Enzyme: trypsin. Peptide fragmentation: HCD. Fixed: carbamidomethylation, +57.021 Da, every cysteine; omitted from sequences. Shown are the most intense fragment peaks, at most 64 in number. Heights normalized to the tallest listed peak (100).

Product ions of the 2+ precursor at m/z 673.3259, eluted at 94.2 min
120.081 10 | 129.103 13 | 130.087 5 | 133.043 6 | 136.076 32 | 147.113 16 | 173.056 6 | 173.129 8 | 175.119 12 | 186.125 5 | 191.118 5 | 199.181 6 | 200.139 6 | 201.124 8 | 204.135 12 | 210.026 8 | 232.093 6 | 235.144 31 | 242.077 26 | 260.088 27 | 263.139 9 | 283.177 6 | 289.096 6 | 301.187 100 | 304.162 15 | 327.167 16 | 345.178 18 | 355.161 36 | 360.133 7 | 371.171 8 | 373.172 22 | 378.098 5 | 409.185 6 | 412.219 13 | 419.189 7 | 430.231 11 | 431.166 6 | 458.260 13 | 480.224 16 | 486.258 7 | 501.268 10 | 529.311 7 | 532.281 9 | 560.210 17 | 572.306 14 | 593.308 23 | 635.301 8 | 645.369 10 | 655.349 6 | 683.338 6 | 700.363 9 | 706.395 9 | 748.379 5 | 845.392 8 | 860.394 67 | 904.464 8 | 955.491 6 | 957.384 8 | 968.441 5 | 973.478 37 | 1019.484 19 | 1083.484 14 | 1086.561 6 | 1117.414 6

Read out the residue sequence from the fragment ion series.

Precursor neutral mass is 1344.637 Da (m/z 673.3259, charge state 2+).

y series, read from the C-terminus, beginning at water plus a proton (19.018):
y1 147.113: +128.095 = K
y2 204.135: +57.022 = G
y3 301.187: +97.052 = P
y4 430.231: +129.044 = E
y5 501.268: +71.037 = A
y6 572.306: +71.038 = A
y7 700.363: +128.057 = Q
y8 860.394: +160.031 = C(+57.02)
y9 973.478: +113.084 = L/I
y10 1086.561: +113.083 = L/I
Subtracting the last y ion from MH+: 259.08 = a gap consistent with C(+57.02) + V, or M + Q

b ladder from the N-terminus, baseline proton = 1.007:
b2 173.056: +172.049 = a gap consistent with D + G
b3 260.088: +87.032 = S
b4 373.172: +113.084 = L/I
b5 486.258: +113.086 = L/I

Combined: [gap 172.049]SLLCQAAEPGK. These steps give only the mass of each gap. L stands for leucine or isoleucine, which have the same mass.

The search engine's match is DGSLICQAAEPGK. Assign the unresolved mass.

DG weighs 172.048, for the gap of 172.049.
Whole peptide: calculated 1344.634 Da, measured 1344.637.

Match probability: 0.99
Fragment annotation:
- 301.19: y3
- 860.39: y8
- 973.48: y9
- 355.16: b4-H2O
- 260.09: b3
- 242.08: b3-H2O
- 373.17: b4
- 345.18: a4
- 147.11: y1
- 572.31: y6
- 129.10: y1-H2O
- 458.26: a5
- 412.22: y4-H2O
- 204.14: y2
- 430.23: y4
- 501.27: y5
- 700.36: y7
- 201.12: int(SL)
- 173.13: int(SL-CO)
- 486.26: b5
- 360.13: int(CQA)
- 289.10: int(CQ)
- 683.34: y7-NH3
- 232.09: a3
- 133.04: immonium C(cam)
- 173.06: b2
- 283.18: y3-H2O
- 1086.56: y10
- 186.13: y2-H2O
- 130.09: y1-NH3